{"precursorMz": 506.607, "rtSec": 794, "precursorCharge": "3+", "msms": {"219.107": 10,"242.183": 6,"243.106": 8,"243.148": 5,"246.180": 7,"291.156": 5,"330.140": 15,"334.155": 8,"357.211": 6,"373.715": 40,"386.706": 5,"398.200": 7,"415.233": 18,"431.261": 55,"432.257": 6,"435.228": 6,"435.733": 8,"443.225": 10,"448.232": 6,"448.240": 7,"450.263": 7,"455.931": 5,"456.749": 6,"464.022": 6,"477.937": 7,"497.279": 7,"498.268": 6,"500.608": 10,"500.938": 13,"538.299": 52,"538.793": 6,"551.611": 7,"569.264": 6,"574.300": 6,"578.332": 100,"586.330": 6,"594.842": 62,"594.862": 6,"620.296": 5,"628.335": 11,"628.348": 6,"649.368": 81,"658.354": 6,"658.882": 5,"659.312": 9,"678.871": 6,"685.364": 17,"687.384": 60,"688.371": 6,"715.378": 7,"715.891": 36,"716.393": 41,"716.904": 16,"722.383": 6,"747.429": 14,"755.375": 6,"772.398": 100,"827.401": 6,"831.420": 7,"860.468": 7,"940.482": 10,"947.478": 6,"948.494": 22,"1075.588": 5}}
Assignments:
| m/z | ion |
|---|---|
| 246.180 | y2 |
| 431.261 | y4 |
| 578.332 | y5 |
| 649.368 | y6 |
| 373.715 | y7(2+) |
| 860.468 | y9 |
| 947.478 | y10 |
| 1075.588 | y11 |
| 538.299 | y11(2+) |
| 594.842 | y12(2+) |
| 658.882 | y13(2+) |
| 687.384 | y14(2+) |
| 715.891 | y15(2+) |
| 330.140 | b4 |
| 443.225 | b5 |
| 658.354 | b7 |
| 715.378 | b8 |
| 772.398 | b9 |
| 386.706 | b9(2+) |
| 435.228 | b10(2+) |
| 940.482 | b11 |
| 357.211 | y3-17 |
| 586.330 | y12-17(2+) |
| 678.871 | y14-17(2+) |
| 755.375 | b9-17 |
| 415.233 | a5 |
| 500.608 | p-18(3+) |
| 500.938 | p-17(3+) |
| 716.393 | y15(2+) isotope |
Likeliest peptide: SGGQLKSGGPAFGQVK [almost certain, 99%]
Modified residues: none
Elemental formula: C66H108N20O21
Calculated mass: 1516.7998 Da
Bond coverage: 13 of 15
Measured neutral mass: 1516.799 Da

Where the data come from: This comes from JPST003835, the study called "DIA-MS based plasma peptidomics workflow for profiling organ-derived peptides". Sample organism: Mus musculus. The sample: material: muscle; extract: endogenous peptide extract. The peptides were measured without protease digestion. The measurements were made on timsTOF HT.